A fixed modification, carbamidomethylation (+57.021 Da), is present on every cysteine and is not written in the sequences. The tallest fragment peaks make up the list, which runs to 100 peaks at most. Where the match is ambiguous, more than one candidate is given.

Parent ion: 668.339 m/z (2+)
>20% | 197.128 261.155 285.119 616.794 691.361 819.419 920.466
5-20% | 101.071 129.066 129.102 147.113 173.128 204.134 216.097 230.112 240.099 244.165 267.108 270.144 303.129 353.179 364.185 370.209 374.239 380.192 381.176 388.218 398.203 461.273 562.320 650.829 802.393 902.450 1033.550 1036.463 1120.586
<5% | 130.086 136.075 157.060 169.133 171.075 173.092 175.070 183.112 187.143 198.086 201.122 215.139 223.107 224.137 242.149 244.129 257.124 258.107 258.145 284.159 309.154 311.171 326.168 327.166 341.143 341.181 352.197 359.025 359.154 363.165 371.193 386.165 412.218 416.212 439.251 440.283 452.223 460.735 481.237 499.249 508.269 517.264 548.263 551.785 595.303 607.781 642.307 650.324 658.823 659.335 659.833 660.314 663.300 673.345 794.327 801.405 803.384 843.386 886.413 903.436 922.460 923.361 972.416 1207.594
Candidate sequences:
#1 GASSITQETSLGGK (0.99)
Modified residues: none | Formula: C54H94N16O23 | Theoretical neutral mass: 1334.6678 Da | Intensity explained: 70% | Protein match: Polymeric immunoglobulin receptor (PIGR, P01833) | Residues: 699-712 | Taxon: Homo sapiens | Neutral mass: 1334.663 Da | Residues whose order the peaks leave open: G1-A2
Annotated peaks: 147.113: y1, 204.134: y2, 261.155: y3, 374.239: y4, 461.273: y5, 562.320: y6, 691.361: y7, 819.419: y8, 920.466: y9, 460.735: y9^2, 1033.550: y10, 1120.586: y11, 129.066: b2, 216.097: b3, 303.129: b4, 416.212: b5, 517.264: b6, 129.102: y1-H2O, 130.086: y1-NH3, 244.129: y3-NH3, 673.345: y7-H2O, 801.405: y8-H2O, 802.393: y8-NH3, 902.450: y9-H2O, 903.436: y9-NH3, 452.223: y9-NH3^2, 508.269: y10-H2O^2, 551.785: y11-H2O^2, 595.303: y12-H2O^2, 198.086: b3-H2O, 285.119: b4-H2O, 398.203: b5-H2O, 499.249: b6-H2O, 101.071: a2, 388.218: a5, 659.335: precursor-H2O^2, 659.833: precursor-NH3^2, 157.060: internal SS-H2O, 173.128: internal SI-CO, 175.070: internal SS, 183.112: internal SI-H2O, 187.143: internal IT-CO, 197.128: internal IT-H2O, 201.122: internal SI, 215.139: internal IT, 230.112: internal TQ, 240.099: internal QE-H2O, 258.107: internal QE, 258.145: internal SLG, 341.143: internal TQE-H2O, 359.154: internal TQE

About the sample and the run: The sample derives from Homo sapiens. Experimental condition: material: colorectal tissue, microdissected cells (FFPE); clinical group: adenoma. Ion dissociation was performed by HCD.